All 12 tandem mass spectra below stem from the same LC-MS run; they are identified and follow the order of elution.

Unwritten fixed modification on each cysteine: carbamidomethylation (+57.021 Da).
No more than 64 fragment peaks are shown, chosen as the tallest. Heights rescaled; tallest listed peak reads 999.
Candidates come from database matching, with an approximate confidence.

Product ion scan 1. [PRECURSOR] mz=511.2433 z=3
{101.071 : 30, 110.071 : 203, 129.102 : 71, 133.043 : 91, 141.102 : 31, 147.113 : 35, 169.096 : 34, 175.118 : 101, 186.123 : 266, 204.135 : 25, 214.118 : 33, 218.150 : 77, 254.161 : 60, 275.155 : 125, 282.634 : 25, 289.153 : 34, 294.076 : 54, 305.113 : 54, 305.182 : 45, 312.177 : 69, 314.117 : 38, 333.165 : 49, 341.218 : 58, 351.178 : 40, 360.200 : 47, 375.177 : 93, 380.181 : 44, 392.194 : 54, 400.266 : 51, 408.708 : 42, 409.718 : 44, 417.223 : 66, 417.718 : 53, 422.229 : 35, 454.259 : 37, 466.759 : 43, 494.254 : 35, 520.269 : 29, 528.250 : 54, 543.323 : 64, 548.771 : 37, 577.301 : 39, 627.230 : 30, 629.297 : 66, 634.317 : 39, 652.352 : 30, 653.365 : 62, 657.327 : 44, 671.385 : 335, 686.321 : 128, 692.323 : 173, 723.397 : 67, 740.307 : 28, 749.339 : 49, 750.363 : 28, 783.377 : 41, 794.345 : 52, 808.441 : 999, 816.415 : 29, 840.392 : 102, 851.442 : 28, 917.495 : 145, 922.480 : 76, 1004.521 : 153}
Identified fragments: 110.071 imm. H | 692.323 b5+ | 686.321 y6+ | 840.392 y8+ | 175.118 y1+ | 375.177 b6++ | 312.177 y2+ | 629.297 y5+ | 254.161 b2+ | 392.194 y7++ | 528.250 y4+ | 749.339 b6+ | 783.377 y7+ | 577.301 b4+ | 422.229 b3-H2O+ | 289.153 b4++
Sequences that fit:
1) RPWHDGPGTSEHR, 99%
Chemical formula: C65H94N24O20

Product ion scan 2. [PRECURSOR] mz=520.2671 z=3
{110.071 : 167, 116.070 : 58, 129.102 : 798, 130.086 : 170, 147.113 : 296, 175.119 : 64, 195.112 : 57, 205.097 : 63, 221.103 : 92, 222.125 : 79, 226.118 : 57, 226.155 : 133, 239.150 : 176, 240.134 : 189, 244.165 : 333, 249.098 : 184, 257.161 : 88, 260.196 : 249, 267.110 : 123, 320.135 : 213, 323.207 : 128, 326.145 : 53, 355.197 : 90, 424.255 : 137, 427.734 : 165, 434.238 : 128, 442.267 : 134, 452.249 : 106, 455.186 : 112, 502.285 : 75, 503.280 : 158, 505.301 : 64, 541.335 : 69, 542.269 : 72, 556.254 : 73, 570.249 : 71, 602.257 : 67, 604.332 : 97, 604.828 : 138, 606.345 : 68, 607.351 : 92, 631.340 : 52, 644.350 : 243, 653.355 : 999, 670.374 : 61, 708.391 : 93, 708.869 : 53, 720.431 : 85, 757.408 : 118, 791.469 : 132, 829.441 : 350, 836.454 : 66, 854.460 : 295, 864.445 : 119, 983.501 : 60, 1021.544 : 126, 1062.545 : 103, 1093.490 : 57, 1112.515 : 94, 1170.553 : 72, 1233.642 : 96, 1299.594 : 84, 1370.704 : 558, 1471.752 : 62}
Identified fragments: 129.102 y1-H2O+ | 1370.704 y12+ | 829.441 y8+ | 147.113 y1+ | 260.196 y2+ | 130.086 y1-NH3+ | 110.071 imm. H | 442.267 y4-H2O+ | 455.186 b4+ | 604.332 y6+ | 1233.642 y11+ | 1299.594 b12+ | 1170.553 b11+ | 542.269 int. HEFK | 570.249 int. PQSGAE | 602.257 b5+ | 1471.752 y13+ | 326.145 b3+
Sequences that fit:
1) STHEFKPQSGAEIK, 99%
Chemical formula: C68H107N19O23

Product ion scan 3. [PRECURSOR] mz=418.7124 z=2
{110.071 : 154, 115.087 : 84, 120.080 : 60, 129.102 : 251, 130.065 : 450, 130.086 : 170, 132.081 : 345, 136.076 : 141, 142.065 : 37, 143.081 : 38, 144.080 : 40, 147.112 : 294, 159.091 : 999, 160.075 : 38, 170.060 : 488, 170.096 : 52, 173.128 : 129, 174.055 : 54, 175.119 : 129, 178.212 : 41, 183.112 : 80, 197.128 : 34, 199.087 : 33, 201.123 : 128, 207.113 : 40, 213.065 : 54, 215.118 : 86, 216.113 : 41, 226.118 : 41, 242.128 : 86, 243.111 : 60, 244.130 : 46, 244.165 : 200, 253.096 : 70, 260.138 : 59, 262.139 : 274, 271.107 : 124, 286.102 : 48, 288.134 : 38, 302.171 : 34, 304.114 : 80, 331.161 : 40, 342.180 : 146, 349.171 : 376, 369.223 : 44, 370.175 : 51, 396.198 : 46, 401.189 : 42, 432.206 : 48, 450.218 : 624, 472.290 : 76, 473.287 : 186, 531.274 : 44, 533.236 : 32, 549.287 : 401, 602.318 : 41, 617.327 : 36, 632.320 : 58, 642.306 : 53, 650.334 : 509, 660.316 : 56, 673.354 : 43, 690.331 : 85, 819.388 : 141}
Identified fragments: 159.091 imm. W | 450.218 y4+ | 650.334 y6+ | 549.287 y5+ | 349.171 y3+ | 147.112 y1+ | 262.139 y2+ | 129.102 y1-H2O+ | 130.086 y1-NH3+ | 173.128 int. TV-CO | 201.123 int. TV | 304.114 int. TSD | 183.112 int. TV-H2O | 260.138 a2+ | 632.320 y6-H2O+ | 432.206 y4-H2O+ | 286.102 int. TSD-H2O | 244.130 y2-H2O+ | 531.274 y5-H2O+ | 331.161 y3-H2O+ | 288.134 b2+ | 302.171 int. TVT
Sequences that fit:
1) WTVTSDK, 99%
Chemical formula: C37H57N9O13

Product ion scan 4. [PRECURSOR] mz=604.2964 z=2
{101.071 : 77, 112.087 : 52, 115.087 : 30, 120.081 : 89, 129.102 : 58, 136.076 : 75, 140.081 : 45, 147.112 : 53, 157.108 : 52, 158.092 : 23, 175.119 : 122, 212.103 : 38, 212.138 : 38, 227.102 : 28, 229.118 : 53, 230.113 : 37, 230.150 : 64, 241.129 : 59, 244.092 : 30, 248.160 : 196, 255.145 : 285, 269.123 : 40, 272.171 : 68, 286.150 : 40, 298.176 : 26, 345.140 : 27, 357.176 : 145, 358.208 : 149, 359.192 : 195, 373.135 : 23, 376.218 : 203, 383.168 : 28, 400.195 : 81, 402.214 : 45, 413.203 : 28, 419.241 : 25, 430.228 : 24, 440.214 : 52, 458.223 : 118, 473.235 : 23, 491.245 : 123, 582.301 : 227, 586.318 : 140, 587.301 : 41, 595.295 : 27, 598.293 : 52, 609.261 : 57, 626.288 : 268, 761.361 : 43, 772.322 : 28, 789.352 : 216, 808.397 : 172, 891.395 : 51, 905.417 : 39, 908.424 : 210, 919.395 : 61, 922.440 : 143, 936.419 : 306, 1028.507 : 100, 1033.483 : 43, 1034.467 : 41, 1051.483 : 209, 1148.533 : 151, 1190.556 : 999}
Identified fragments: 936.419 b7+ | 255.145 y2-NH3+ | 626.288 b5+ | 582.301 y4+ | 789.352 b6+ | 908.424 a7+ | 1051.483 y8+ | 808.397 y6+ | 922.440 y7+ | 175.119 y1+ | 120.081 imm. F | 400.195 b3+ | 136.076 imm. Y | 272.171 y2+ | 919.395 b7-NH3+ | 609.261 b5-NH3+ | 157.108 y1-H2O+ | 112.087 imm. R-NH3 | 598.293 a5+ | 402.214 y3-NH3+ | 761.361 a6+ | 269.123 b2-NH3+ | 286.150 b2+ | 905.417 y7-NH3+ | 212.103 int. NP | 244.092 int. EN | 227.102 int. PE | 772.322 b6-NH3+ | 383.168 b3-NH3+ | 595.295 p-H2O++ | 419.241 y3+ | 158.092 y1-NH3+
Sequences that fit:
1) RENPEYFPR, 99%
Chemical formula: C54H78N16O16

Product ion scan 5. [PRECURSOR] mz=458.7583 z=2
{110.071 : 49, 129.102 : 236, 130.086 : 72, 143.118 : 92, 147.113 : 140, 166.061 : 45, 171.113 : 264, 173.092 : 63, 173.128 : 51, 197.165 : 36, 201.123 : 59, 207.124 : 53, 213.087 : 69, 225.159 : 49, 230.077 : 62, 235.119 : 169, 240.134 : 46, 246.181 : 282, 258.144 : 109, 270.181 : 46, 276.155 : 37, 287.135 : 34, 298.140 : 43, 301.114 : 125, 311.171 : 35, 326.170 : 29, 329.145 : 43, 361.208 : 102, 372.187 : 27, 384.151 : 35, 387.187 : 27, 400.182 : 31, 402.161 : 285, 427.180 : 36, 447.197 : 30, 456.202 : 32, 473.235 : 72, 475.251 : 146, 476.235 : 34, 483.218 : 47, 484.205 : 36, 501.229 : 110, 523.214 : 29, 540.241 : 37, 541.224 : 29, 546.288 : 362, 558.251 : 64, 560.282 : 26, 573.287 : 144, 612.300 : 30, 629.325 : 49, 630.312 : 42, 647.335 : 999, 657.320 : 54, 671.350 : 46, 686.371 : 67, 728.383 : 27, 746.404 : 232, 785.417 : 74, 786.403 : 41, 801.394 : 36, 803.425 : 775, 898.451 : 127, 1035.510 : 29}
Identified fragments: 647.335 y6+ | 803.425 y8+ | 546.288 y5+ | 402.161 int. TAND | 246.181 y2+ | 171.113 b2+ | 129.102 y1-H2O+ | 746.404 y7+ | 475.251 y4+ | 147.113 y1+ | 301.114 int. AND | 258.144 int. GVT | 361.208 y3+ | 143.118 a2+ | 785.417 y8-H2O+ | 130.086 y1-NH3+ | 173.092 int. TA | 230.077 int. ND | 201.123 int. VT | 173.128 int. VT-CO | 629.325 y6-H2O+ | 270.181 b3+ | 240.134 int. GVT-H2O | 329.145 int. NDV | 630.312 y6-NH3+ | 786.403 y8-NH3+ | 287.135 int. TAN | 400.182 int. ANDV
Sequences that fit:
1) LGVTANDVK, 99%
Chemical formula: C39H69N11O14

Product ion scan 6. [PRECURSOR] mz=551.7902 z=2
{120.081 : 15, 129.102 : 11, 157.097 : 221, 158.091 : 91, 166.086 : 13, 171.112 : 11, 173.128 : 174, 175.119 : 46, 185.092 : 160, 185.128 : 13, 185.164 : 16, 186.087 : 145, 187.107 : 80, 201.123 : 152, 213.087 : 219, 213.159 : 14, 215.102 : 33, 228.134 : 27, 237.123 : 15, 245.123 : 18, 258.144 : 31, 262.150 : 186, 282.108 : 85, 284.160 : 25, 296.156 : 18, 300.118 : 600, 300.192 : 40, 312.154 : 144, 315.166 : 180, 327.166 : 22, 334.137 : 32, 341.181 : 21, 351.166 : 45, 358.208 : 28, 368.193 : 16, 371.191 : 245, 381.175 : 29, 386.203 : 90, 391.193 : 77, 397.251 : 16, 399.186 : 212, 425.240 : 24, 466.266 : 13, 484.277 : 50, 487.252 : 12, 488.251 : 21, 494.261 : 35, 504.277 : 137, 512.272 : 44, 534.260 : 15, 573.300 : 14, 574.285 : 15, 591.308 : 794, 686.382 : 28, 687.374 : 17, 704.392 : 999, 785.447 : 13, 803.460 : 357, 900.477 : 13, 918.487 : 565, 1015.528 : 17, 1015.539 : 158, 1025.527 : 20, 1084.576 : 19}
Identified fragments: 704.392 y6+ | 591.308 y5+ | 300.118 b3+ | 918.487 y8+ | 803.460 y7+ | 371.191 a4+ | 157.097 a2+ | 213.087 int. PD | 399.186 b4+ | 262.150 y2+ | 173.128 int. LS-CO | 185.092 b2+ | 1015.539 y9+ | 201.123 int. LS | 312.154 int. PDV | 504.277 y4+ | 158.091 y1-NH3+ | 282.108 b3-H2O+ | 187.107 int. DV-CO | 391.193 y3+ | 484.277 a5+ | 175.119 y1+ | 512.272 b5+ | 300.192 int. VLS | 494.261 b5-H2O+ | 215.102 int. DV | 381.175 b4-H2O+ | 686.382 y6-H2O+ | 425.240 int. PDVL | 245.123 y2-NH3+ | 296.156 y5++ | 185.164 int. VL-CO | 574.285 y5-NH3+ | 573.300 y5-H2O+ | 213.159 int. VL | 900.477 y8-H2O+ | 785.447 y7-H2O+ | 487.252 y4-NH3+
Sequences that fit:
1) SPDVLSLESR, 99%
Chemical formula: C46H79N13O18

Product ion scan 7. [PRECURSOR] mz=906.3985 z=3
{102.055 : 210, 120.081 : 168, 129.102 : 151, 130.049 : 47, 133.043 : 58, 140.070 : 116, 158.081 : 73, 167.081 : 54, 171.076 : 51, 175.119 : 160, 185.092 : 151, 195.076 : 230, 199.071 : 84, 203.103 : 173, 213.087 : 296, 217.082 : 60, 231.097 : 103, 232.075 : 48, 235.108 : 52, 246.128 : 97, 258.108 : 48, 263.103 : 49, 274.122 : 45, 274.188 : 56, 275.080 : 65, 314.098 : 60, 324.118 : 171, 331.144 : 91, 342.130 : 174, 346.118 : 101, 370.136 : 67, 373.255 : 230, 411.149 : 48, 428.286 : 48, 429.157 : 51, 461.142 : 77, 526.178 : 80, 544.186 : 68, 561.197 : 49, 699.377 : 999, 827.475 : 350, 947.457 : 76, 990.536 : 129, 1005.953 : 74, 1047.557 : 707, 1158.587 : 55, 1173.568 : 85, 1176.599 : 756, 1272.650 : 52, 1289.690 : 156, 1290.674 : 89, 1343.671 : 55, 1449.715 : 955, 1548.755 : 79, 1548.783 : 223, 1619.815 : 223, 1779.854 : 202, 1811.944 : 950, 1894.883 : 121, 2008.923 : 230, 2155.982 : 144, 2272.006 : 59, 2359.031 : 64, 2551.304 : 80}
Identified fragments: 699.377 y6+ | 1449.715 y12+ | 1176.599 y10+ | 1047.557 y9+ | 827.475 y7+ | 213.087 b2-H2O+ | 2008.923 y17+ | 373.255 y3+ | 1619.815 y14+ | 1548.783 y13+ | 102.055 a1+ | 1779.854 y15+ | 342.130 b3-H2O+ | 203.103 a2+ | 120.081 imm. F | 175.119 y1+ | 1289.690 y11+ | 2155.982 y18+ | 990.536 y8+ | 231.097 b2+ | 346.118 int. NCA | 246.128 int. CI-CO | 331.144 int. CAV | 199.071 int. ES-H2O | 461.142 int. DNCA | 947.457 y16++ | 544.186 b5-H2O+ | 275.080 int. NC | 217.082 int. ES | 133.043 imm. C(cam) | 274.188 y2+ | 1158.587 y10-H2O+ | 235.108 int. DF-CO | 1272.650 y11-NH3+ | 429.157 b4-H2O+ | 263.103 int. DF | 232.075 int. CA | 274.122 int. CI
Sequences that fit:
1) ETESDFDNCAVCIEGYKPNDVVR, 99%
Chemical formula: C113H173N31O43S2

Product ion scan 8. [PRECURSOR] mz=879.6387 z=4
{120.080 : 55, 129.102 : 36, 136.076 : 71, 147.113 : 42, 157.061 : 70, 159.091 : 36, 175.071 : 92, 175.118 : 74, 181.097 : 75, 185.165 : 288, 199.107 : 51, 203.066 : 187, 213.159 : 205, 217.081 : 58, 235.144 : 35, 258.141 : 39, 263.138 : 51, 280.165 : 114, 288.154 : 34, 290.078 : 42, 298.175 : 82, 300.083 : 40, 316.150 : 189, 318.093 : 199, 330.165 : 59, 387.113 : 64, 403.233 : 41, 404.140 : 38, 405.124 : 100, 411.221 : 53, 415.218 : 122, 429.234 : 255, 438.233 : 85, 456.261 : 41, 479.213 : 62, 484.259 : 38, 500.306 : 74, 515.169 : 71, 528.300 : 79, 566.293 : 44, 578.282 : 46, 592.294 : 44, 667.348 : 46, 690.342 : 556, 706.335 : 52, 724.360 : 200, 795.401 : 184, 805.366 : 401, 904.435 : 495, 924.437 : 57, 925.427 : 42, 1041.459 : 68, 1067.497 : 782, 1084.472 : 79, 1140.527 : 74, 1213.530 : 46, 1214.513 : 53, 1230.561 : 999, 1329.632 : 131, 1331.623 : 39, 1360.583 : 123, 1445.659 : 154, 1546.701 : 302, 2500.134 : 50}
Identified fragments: 724.360 y6+ | 318.093 b3+ | 203.066 b2+ | 795.401 y7+ | 1360.583 y11+ | 280.165 int. PTV-H2O | 405.124 b4+ | 175.071 a2+ | 438.233 y3+ | 298.175 int. PTV | 1084.472 y9+ | 136.076 imm. Y | 515.169 b5-H2O+ | 387.113 b4-H2O+ | 924.437 y8+ | 120.080 imm. F | 667.348 y5+ | 566.293 y4+ | 147.113 y1+ | 300.083 b3-H2O+ | 258.141 y2-NH3+ | 129.102 y1-H2O+ | 159.091 imm. W
Sequences that fit:
1) SDDSQPTVWPAHDVKDDYVFECEAGTQYQK, 90%
Chemical formula: C153H219N39O55S

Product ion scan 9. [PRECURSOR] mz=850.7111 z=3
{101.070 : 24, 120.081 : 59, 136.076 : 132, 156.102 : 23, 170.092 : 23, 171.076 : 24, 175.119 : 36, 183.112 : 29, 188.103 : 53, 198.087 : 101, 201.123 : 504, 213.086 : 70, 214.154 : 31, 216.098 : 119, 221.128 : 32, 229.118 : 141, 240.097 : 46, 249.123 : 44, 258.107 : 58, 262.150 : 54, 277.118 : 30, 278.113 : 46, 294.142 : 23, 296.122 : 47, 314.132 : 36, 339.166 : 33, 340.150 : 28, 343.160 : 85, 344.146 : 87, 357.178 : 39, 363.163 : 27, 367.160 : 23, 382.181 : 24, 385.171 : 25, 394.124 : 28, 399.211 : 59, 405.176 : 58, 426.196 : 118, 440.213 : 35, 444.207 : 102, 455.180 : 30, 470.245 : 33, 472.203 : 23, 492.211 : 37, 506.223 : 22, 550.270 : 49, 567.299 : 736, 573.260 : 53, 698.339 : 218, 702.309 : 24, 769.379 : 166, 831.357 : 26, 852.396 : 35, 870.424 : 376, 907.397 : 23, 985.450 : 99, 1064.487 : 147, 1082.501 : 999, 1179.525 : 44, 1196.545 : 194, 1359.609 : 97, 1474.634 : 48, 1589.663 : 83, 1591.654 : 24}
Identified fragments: 1082.501 y10+ | 567.299 y5+ | 201.123 a2+ | 870.424 y8+ | 698.339 y6+ | 1196.545 y11+ | 769.379 y7+ | 1064.487 y10-H2O+ | 229.118 b2+ | 136.076 imm. Y | 216.098 int. NT | 426.196 b4-H2O+ | 444.207 b4+ | 198.087 int. NT-H2O | 985.450 y9+ | 1359.609 y12+ | 344.146 int. IDD | 343.160 b3+ | 1589.663 y14+ | 213.086 int. PD | 120.081 imm. F | 399.211 y3+ | 258.107 int. EQ | 405.176 int. FEQ | 262.150 y2+ | 573.260 b5-H2O+ | 188.103 int. NT-CO | 550.270 y5-NH3+ | 1474.634 y13+ | 296.122 int. PDT-H2O | 240.097 int. EQ-H2O | 278.113 int. YN | 1179.525 y11-NH3+ | 249.123 int. TF | 357.178 int. QID | 492.211 int. NTFE | 314.132 int. PDT | 175.119 y1+ | 470.245 y4+ | 221.128 int. TF-CO | 277.118 int. FE | 394.124 int. DDY | 363.163 int. NTF | 831.357 b7-NH3+ | 385.171 int. PDTA | 702.309 b6-H2O+ | 101.070 imm. Q | 382.181 y3-NH3+ | 472.203 int. QIDD | 907.397 y16-NH3++ | 506.223 int. TFEQ
Sequences that fit:
1) DINTFEQIDDYNPDTAMPAHSR, 99%
Chemical formula: C108H160N30O40S

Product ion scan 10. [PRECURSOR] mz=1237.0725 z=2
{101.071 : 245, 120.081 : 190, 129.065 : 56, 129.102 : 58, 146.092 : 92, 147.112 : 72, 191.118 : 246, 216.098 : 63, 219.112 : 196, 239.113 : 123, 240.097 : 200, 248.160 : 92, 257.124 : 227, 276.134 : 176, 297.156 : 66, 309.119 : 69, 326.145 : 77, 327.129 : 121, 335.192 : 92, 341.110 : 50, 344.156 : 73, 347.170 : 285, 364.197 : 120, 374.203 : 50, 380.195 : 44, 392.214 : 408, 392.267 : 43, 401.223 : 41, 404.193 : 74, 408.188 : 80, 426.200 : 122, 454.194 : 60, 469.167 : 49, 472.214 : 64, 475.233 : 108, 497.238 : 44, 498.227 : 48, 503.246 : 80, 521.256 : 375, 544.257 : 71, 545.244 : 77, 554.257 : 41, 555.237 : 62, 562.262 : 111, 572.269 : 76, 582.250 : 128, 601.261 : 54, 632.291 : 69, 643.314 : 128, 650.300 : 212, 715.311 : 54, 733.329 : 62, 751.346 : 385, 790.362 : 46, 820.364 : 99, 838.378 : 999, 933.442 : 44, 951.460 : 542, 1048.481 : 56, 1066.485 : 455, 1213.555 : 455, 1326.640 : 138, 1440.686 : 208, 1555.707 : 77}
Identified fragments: 838.378 y8+ | 951.460 y9+ | 1066.485 y10+ | 1213.555 y11+ | 392.214 y4+ | 751.346 y7+ | 521.256 y5+ | 347.170 b3+ | 191.118 a2+ | 101.071 imm. Q | 257.124 int. QQ | 650.300 y6+ | 1440.686 y13+ | 219.112 b2+ | 120.081 imm. F | 276.134 int. FQ | 1326.640 y12+ | 643.314 b6-H2O+ | 562.262 b5+ | 475.233 b4+ | 820.364 y8-H2O+ | 248.160 y2+ | 335.192 y3+ | 503.246 y5-H2O+ | 1555.707 y14+ | 326.145 int. QQS-H2O | 404.193 int. FQQ | 344.156 int. QQS | 147.112 y1+ | 544.257 b5-H2O+ | 632.291 y6-H2O+ | 216.098 int. QS | 733.329 y7-H2O+ | 129.102 y1-H2O+ | 1048.481 y10-H2O+ | 374.203 y4-H2O+ | 933.442 y9-H2O+
Sequences that fit:
1) AFQQSVEQDNLFDISTEEGSTK, 99%
Chemical formula: C105H161N27O42

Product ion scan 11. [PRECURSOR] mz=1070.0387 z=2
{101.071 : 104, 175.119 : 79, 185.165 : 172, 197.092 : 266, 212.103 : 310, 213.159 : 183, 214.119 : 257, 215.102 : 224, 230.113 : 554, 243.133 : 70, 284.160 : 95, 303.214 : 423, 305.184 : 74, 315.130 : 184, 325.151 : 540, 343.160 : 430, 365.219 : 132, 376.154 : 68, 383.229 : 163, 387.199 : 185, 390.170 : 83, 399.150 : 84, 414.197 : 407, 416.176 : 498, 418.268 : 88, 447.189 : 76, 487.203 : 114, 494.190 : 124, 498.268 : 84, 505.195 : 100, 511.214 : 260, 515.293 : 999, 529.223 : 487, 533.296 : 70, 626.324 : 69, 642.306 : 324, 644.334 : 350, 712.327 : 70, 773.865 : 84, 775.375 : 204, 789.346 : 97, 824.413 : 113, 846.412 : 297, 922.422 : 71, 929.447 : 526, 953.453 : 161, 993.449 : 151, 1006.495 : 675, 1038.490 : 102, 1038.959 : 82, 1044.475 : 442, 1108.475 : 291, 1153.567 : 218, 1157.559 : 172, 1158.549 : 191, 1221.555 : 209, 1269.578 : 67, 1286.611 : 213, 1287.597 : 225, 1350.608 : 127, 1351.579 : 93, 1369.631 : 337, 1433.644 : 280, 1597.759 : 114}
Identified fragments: 644.334 y7-NH3+ | 1153.567 y11+ | 213.159 b2+ | 185.165 a2+ | 383.229 b4-H2O+ | 953.453 y9+ | 824.413 y8+ | 418.268 y4+ | 305.184 y3+ | 533.296 y5+
Sequences that fit:
1) LVSTIEEDVTVEYGADIASK, 90%
Chemical formula: C93H151N21O36

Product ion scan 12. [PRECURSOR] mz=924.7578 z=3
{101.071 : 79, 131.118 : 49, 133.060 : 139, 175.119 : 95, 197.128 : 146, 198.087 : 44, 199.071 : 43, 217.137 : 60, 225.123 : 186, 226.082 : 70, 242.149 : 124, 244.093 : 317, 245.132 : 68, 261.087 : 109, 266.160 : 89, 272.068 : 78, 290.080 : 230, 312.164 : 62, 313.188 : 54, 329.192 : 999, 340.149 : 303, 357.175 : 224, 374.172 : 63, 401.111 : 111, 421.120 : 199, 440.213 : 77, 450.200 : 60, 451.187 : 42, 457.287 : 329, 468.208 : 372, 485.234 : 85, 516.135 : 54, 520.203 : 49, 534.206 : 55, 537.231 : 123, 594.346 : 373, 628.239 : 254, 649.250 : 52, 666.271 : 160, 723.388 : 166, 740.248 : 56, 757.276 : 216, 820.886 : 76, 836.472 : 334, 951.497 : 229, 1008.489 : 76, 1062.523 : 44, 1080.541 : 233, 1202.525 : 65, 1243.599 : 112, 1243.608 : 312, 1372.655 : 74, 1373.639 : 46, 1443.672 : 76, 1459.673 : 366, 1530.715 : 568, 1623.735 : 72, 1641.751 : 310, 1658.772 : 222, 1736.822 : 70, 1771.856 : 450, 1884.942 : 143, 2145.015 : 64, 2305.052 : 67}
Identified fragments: 329.192 y3+ | 1530.715 y13+ | 1771.856 y15+ | 594.346 y5+ | 468.208 b4+ | 1459.673 y12+ | 836.472 y7+ | 457.287 y4+ | 244.093 int. DQ | 1243.608 y10+ | 1641.751 y14-NH3+ | 340.149 b3+ | 628.239 b5+ | 1080.541 y9+ | 290.080 int. CE | 951.497 y8+ | 357.175 int. LDQ | 1658.772 y14+ | 757.276 b6+ | 421.120 int. CEM | 225.123 b2+ | 723.388 y6+ | 197.128 a2+ | 1884.942 y16+ | 242.149 int. LQ | 261.087 int. EM | 175.119 y1+ | 266.160 int. HK | 101.071 imm. Q | 272.068 int. CE-H2O | 440.213 a4+ | 1008.489 y17++ | 820.886 y14-H2O++ | 1372.655 y11+ | 245.132 int. MI | 2305.052 y19+ | 2145.015 y18+ | 374.172 int. EMI | 312.164 y3-NH3+ | 217.137 int. MI-CO | 450.200 b4-H2O+ | 740.248 b6-NH3+ | 534.206 int. CEMI | 313.188 int. LQA | 1062.523 y9-H2O+
Sequences that fit:
1) [-17.0265]-QLDQCEMILQASEYEDLEHKPGR, 99%
Chemical formula: C117H182N32O42S2

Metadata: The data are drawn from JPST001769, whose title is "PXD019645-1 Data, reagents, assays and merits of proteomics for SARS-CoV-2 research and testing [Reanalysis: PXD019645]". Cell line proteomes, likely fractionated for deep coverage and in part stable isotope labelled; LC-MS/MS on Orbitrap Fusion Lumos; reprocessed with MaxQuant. The digesting enzyme was trypsin. Data were collected on Orbitrap Fusion Lumos.